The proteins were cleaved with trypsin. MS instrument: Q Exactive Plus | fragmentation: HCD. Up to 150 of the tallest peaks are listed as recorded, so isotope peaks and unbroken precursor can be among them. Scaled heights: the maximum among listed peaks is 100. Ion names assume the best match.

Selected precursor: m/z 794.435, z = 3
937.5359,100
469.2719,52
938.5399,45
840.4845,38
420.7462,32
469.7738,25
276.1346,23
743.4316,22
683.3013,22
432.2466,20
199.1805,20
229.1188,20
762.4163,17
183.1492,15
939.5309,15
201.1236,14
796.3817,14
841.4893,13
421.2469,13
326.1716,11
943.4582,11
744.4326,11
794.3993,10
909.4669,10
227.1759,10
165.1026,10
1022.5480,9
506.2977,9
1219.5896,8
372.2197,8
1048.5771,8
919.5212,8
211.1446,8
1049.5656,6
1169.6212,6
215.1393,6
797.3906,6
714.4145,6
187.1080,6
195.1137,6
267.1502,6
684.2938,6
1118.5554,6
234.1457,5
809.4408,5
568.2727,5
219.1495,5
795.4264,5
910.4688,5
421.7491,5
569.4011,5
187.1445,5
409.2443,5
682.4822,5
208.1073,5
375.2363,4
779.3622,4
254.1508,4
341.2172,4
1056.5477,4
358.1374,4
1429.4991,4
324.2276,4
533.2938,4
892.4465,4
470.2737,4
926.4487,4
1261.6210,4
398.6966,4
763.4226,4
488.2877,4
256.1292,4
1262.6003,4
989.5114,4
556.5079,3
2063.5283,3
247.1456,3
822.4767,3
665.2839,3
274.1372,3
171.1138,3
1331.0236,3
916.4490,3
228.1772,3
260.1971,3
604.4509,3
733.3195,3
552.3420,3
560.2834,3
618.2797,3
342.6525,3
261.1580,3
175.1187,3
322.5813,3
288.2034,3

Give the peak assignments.
234.1457 y2; 432.2466 y4; 533.2938 y5; 267.1502 y5(2+); 743.4316 y7; 372.2197 y7(2+); 840.4845 y8; 420.7462 y8(2+); 937.5359 y9; 469.2719 y9(2+); 227.1759 b2; 324.2276 b3; 552.3420 b5; 909.4669 b9; 1022.5480 b10; 1169.6212 b11; 822.4767 y8-H2O; 919.5212 y9-H2O; 1048.5771 y10-NH3; 892.4465 b9-NH3; 199.1805 a2; 183.1492 internal LP-CO; 187.1445 internal LT-CO; 195.1137 internal PP; 201.1236 internal ID-CO; 211.1446 internal LP; 215.1393 internal LT; 229.1188 internal ID; 261.1580 internal LF; 276.1346 internal FQ; 326.1716 internal PID; 358.1374 internal DGAN; 409.2443 internal PPLT; 506.2977 internal PPPLT; 568.2727 internal PIDGAN; 228.1772 b2 iso1; 421.2469 y8(2+) iso1; 421.7491 y8(2+) iso2; 469.7738 y9(2+) iso1; 470.2737 y9(2+) iso2; 744.4326 y7 iso1; 841.4893 y8 iso1; 910.4688 b9 iso1; 938.5399 y9 iso1

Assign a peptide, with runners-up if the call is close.
1. LLPIDGANDLFFQPPPLTPTSK	very strong, 99%

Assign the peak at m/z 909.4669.
The peak at m/z 909.4669 is b9: the first 9 residues (LLPIDGAND), charge 1+.

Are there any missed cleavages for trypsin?
No site was missed.